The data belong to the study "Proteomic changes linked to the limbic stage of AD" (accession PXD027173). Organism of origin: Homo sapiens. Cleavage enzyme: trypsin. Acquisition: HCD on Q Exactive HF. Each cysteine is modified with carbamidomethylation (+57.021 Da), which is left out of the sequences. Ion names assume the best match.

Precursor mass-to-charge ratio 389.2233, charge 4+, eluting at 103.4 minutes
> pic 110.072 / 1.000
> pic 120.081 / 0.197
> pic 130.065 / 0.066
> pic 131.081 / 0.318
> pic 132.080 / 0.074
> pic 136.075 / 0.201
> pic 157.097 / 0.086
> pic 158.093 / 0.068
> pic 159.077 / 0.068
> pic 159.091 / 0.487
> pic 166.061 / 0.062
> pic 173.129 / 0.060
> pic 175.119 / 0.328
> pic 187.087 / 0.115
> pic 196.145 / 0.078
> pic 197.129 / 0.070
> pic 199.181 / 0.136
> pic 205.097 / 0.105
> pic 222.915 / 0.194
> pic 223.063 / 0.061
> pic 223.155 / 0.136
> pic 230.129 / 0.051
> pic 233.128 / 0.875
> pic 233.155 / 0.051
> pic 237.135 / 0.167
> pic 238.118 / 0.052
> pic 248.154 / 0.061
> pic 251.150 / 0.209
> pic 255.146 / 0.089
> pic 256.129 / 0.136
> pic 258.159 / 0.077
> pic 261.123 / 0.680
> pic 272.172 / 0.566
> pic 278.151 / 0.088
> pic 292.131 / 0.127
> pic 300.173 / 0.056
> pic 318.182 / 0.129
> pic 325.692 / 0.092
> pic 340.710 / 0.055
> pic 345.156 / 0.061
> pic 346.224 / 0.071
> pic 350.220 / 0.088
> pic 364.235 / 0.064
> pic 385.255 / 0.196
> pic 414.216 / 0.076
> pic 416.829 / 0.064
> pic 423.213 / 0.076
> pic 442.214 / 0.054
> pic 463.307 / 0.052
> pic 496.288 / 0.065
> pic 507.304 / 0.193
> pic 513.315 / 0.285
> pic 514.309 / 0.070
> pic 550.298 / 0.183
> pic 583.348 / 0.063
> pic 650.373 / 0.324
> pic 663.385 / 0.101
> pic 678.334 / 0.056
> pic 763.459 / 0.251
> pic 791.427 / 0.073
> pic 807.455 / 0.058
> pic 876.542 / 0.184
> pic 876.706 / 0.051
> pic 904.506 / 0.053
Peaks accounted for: y1 175.119 | y2 272.172 | y3 385.255 | y4 513.315 | y5 650.373 | y5^2 325.692 | y6 763.459 | y7 876.542 | y8^2 507.304 | b3 256.129 | b4 442.214 | b6 678.334 | b7 791.427 | b8 904.506 | y1-NH3 158.093 | y2-NH3 255.146 | y4-NH3 496.288 | b3-H2O 238.118 | a2 157.097 | a4 414.216 | int SA-CO 131.081 | int SA 159.077 | int HL-CO 223.155 | int VH 237.135 | int HL 251.150 | int SAW 345.156 | int VHL 350.220 | int HLL 364.235 | int WVH 423.213 | H immonium 110.072 | W immonium 159.091
Assignment: PSAWVHLLHQLPR
Probability correct: 0.99
PTMs: none; Calculated mass: 1552.8627 Da; Precursor mass error: +0.9 ppm; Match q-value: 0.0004; Source protein: Protein tweety homolog 1 (TTYH1, Q9H313); Species: Homo sapiens; Precursor neutral mass: 1552.864 Da; Residues the ladder does not order: P1-A3